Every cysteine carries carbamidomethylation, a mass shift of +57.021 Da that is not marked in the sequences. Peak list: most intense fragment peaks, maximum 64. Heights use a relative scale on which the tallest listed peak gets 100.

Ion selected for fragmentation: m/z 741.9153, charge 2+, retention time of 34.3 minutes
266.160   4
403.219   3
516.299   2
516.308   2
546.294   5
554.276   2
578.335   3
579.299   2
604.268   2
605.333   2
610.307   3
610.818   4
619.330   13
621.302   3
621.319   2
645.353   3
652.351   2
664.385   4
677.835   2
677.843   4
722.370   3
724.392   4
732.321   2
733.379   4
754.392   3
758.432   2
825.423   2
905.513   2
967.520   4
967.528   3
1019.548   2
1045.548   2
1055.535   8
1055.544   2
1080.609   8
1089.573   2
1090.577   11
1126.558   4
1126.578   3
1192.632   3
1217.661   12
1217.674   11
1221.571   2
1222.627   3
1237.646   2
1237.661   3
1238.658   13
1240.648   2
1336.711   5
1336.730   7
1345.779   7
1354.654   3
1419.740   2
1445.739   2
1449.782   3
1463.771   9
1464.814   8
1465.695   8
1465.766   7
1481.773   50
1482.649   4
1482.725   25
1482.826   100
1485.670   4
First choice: HKHIELFNAFVK (confidence 0.99)
Modified residues: none; Elemental formula: C71H107N19O16; Monoisotopic mass: 1481.8143 Da; Mass error: +1.2 ppm; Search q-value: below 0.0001; From protein: Uncharacterized protein (D1632_10240, A0A3M7LB22); Precursor neutral mass: 1481.816 Da; Residues the ladder does not order: none
Peak identities: 266.160 b2 | 403.219 b3 | 516.308 b4 | 578.335 y5 | 610.818 b10-NH3++ | 619.330 b10++ | 645.353 b5 | 664.385 y11-H2O++ | 758.432 b6 | 905.513 b7 | 967.528 y8 | 1019.548 b8 | 1080.609 y9 | 1090.577 b9 | 1217.674 y10 | 1237.646 b10 | 1336.711 b11 | 1345.779 y11 | 1482.826 precursor

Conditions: Organism of origin: Chryseobacterium nematophagum. Overnight culture supernatants were filtered and proteins precipitated with TCA, then digested with trypsin by FASP. Peptides were run by nanoLC on a C18 Aurora column coupled to a timsTOF HT in DDA-PASEF mode. Sample conditions: material: culture supernatant (secreted proteins); genotype: wild type; time: overnight culture; extract: TCA precipitation. Protease: trypsin. Instrument of acquisition: timsTOF HT.